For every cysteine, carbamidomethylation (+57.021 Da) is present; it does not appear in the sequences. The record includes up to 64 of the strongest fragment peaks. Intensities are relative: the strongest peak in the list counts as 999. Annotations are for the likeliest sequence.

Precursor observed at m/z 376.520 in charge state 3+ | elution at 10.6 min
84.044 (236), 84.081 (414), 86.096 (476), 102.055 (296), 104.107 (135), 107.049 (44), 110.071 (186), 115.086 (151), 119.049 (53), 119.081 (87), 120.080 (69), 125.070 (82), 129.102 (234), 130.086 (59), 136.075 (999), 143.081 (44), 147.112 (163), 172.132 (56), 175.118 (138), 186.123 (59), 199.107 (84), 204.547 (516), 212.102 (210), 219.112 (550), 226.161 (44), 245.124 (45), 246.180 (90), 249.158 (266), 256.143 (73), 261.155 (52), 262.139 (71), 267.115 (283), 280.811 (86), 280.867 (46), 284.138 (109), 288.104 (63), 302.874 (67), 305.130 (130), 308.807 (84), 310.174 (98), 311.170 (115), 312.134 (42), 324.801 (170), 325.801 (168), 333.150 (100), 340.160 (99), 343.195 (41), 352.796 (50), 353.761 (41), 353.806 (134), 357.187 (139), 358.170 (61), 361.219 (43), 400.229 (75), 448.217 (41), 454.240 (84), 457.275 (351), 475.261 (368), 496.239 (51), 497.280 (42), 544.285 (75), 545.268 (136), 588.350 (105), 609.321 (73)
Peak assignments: y1 +K at 147.112, y2 +N(deam) at 262.139, y3 +W at 448.217, y4 +P at 545.268, b3 +KNN at 357.187, b4 +P at 454.240, y1-H2O at 129.102, y1-NH3 at 130.086, b3-NH3 at 340.160, b4-NH3++ at 219.112, imm. E-H2O at 84.044, imm. K-NH3 at 84.081, imm. E at 102.055
ID: KNNPEPWN(deam)K
Confidence: probable
Other possibilities: none
Molecular formula: C50H74N14O16; Calculated monoisotopic mass: 1126.5407 Da; Share of listed intensity explained: 26%; From protein: Cytochrome c oxidase subunit NDUFA4 (Ndufa4, Q62425); Location: 48-56; Stretches of unproven order: K1-N3

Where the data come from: The origin of the sample is Mus musculus. Conditions of this sample: treatment: anti-DBT antibody pull-down. Protease: trypsin. Instrument: Q Exactive, HCD.